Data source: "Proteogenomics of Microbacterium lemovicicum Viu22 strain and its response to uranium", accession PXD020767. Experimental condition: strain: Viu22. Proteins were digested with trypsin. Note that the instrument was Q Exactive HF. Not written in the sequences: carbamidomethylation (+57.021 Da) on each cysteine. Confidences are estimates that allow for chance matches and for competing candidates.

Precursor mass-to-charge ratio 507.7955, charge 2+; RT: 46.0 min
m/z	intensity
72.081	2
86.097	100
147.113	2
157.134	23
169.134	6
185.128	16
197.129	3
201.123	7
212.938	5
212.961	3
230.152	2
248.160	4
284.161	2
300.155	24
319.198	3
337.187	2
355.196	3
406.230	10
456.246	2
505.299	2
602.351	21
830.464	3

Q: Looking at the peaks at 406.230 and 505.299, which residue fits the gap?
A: gap=99.069; residue=valine (V); residue mass=99.068

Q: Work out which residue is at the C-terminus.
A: Lysine [K].

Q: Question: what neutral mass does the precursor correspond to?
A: Result 1013.576 Da; calc: (m/z − 1.00728) × 2.

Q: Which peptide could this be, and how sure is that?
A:
- IADIPVSATK [confident]

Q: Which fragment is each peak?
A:
147.113 → y1
248.160 → y2
319.198 → y3
406.230 → y4
505.299 → y5
602.351 → y6
830.464 → y8
185.128 → b2
300.155 → b3
230.152 → y2-18
157.134 → a2
169.134 → int PV-28
197.129 → int PV
284.161 → int PVS
355.196 → int PVSA
456.246 → int PVSAT
72.081 → V immonium
86.097 → L/I immonium

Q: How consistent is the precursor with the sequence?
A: The m/z calculates to 507.7951, so the error is +0.7 ppm.

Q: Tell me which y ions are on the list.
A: y1, y2, y3, y4, y5, y6 and y8.

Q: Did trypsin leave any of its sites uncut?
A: It has none.